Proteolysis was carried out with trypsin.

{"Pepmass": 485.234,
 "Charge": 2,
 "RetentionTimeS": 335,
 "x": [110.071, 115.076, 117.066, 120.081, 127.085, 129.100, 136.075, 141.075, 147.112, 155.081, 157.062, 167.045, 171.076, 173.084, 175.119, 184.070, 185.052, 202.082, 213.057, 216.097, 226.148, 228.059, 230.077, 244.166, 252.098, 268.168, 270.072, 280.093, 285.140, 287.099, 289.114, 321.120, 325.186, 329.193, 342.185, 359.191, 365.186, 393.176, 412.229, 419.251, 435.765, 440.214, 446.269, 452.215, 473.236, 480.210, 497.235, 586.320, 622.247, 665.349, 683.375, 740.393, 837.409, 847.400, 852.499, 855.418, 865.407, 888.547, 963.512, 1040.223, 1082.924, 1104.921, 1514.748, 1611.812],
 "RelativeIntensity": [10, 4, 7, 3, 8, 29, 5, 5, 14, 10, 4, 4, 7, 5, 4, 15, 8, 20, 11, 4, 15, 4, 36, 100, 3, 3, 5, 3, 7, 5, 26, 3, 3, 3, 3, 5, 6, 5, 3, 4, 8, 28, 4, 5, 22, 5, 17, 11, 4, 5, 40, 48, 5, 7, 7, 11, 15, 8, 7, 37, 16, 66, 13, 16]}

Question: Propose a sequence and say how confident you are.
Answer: NDGPINDPK
Confidence: near certain, 99%

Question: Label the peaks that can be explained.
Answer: internal GP-CO 127.085 | y1 147.112 | internal GP 155.081 | a2 202.082 | b2 230.077 | y2 244.166 | b3-NH3 270.072 | b3 287.099 | internal PIN 325.186 | y6++ 342.185 | y3 359.191 | internal PIND 440.214 | y4 473.236 | b5-NH3 480.210 | b5 497.235 | y5 586.320 | y6 683.375 | y7 740.393 | y8-H2O 837.409 | y8 855.418

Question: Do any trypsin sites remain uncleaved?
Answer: The peptide contains none.

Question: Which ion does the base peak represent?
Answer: Peak m/z 244.166 -> y2: the last 2 residues (PK), charge 1+.